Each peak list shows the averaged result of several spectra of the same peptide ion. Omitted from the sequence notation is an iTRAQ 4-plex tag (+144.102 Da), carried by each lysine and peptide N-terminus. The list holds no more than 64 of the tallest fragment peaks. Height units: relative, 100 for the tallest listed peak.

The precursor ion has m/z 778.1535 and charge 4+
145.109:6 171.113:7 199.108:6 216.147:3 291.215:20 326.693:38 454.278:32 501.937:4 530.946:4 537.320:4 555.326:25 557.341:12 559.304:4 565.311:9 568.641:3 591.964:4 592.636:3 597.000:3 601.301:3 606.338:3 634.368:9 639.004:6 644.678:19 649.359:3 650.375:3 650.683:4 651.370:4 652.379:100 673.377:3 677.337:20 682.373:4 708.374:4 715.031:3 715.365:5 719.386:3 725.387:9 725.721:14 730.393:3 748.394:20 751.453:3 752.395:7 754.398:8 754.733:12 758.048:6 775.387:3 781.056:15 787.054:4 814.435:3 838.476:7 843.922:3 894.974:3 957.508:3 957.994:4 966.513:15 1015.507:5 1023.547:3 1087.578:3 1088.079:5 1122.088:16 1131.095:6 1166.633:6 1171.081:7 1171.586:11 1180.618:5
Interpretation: ALLDQEGNRRHS(+79.97)SLIDIESVPTYK (0.80) or ALLDQEGNRRHSS(+79.97)LIDIESVPTYK (0.15)
Protein: RAS guanyl-releasing protein 2 (Rasgrp2, Q9QUG9) | Species: Mus musculus
Labelled peaks, assuming the first:
y4	652.38
y4++	326.69
y2	454.28
y3	555.33
y1	291.22
b16+++	677.34
b16-H3PO4++	966.51
b4	557.34
b19-H2O++ iso1	1171.59
y4-H2O	634.37
y6	838.48
b12-H3PO4++	752.40
PT-CO internal	171.11
b19-H2O++	1171.08
b19-H3PO4++	1131.10
PT internal	199.11
b18+++	758.05
cleaved tag	145.11
b18-H3PO4++ iso1	1088.08
b16++	1015.51
b17+++ iso1	715.37
b20-H3PO4++	1180.62
b15++	957.99
b19+++	787.05
y3-H2O	537.32
b18-H3PO4++	1087.58
b17+++	715.03
b1	216.15
y5	751.45
b6	814.44
b10++	649.36
b14+++	601.30

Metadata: Species: Mus musculus. Fragmentation used: HCD.